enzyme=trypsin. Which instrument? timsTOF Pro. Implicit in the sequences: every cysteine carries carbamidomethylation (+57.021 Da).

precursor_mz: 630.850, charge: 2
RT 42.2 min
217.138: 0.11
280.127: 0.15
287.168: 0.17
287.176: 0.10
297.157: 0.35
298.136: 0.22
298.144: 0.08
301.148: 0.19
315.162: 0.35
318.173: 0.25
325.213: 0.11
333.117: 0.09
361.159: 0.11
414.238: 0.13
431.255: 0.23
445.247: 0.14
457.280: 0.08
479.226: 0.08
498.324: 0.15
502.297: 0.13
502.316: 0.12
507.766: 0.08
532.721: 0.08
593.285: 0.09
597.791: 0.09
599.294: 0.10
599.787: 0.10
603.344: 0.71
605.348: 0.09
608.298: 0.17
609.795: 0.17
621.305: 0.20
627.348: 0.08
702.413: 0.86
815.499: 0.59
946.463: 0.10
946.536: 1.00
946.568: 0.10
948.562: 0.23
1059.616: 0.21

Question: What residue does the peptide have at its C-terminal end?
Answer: That is lysine (K).

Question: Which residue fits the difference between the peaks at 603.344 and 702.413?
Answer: The match is valine (V): gap 99.069, residue mass 99.068.

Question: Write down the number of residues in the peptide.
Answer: Residues: 12.

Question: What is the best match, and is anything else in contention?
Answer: NSLMLVTALNGK, 0.99

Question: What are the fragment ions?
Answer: 287.168 [a3], 297.157 [b3-H2O], 298.136 [b3-NH3], 301.148 [y3-NH3], 315.162 [b3], 318.173 [y3], 414.238 [y4-NH3], 431.255 [y4], 445.247 [internal SLML], 457.280 [internal LMLV], 502.297 [y5], 603.344 [y6], 702.413 [y7], 815.499 [y8], 946.536 [y9], 1059.616 [y10]

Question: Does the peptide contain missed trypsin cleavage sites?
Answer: No, none.

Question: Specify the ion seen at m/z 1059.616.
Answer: That peak, m/z 1059.616, is y10: the last 10 residues (LMLVTALNGK), charge 1+.

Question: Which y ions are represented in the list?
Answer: y3, y4, y5, y6, y7, y8, y9 and y10.